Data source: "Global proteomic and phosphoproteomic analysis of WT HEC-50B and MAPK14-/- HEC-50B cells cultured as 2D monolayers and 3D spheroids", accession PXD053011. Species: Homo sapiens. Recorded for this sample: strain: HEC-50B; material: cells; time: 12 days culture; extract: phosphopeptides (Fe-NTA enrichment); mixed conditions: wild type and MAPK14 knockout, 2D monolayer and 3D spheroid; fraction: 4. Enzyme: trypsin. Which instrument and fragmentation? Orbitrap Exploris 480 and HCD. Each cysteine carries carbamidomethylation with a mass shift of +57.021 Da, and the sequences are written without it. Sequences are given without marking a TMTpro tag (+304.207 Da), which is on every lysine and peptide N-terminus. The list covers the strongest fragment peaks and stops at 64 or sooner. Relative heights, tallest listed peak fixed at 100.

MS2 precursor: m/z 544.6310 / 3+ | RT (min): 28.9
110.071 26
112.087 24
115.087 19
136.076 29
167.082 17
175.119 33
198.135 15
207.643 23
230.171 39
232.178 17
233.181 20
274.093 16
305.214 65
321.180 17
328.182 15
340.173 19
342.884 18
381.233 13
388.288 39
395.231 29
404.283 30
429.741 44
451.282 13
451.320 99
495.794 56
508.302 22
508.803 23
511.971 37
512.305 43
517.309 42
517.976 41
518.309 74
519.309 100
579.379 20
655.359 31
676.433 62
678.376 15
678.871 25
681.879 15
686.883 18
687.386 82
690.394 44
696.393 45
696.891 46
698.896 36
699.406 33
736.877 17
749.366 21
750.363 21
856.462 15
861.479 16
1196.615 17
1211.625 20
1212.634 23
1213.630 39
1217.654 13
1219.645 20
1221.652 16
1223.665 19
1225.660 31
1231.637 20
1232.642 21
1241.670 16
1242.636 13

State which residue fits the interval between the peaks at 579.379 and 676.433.
Taking the difference yields 97.054, in agreement with proline (P), residue mass 97.053.

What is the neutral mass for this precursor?
Mass (neutral) 1630.871 Da, computed as (m/z − 1.00728) × 3.

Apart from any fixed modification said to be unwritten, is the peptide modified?
Yes. Modification entry: phosphorylation on S5.

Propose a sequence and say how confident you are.
VDNRS[+79.9663]PQK, very strong, 99%

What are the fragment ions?
451.320,y_1+
579.379,y_2+
676.433,y_3+
404.283,b_1+
519.309,b_2+
395.231,b_4++
451.282,y_5-H3PO4++
508.302,y_6-H3PO4++
429.741,b_5-H3PO4++
511.971,prec-H3PO4+++
112.087,imm. R-NH3
305.214,cleaved tag
508.803,y_6-H3PO4++ iso1
512.305,prec-H3PO4+++ iso1

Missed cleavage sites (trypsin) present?
The count is 1, after R4.

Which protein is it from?
ORC ubiquitin ligase 1 (OBI1, Q5W0B1), residues 206 to 213.

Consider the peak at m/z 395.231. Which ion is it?
What appears at m/z 395.231 is b_4++, namely the first 4 residues (VDNR), charge 2+.

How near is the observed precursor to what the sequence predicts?
The calculated m/z comes out at 544.6302, for an error of +1.4 ppm.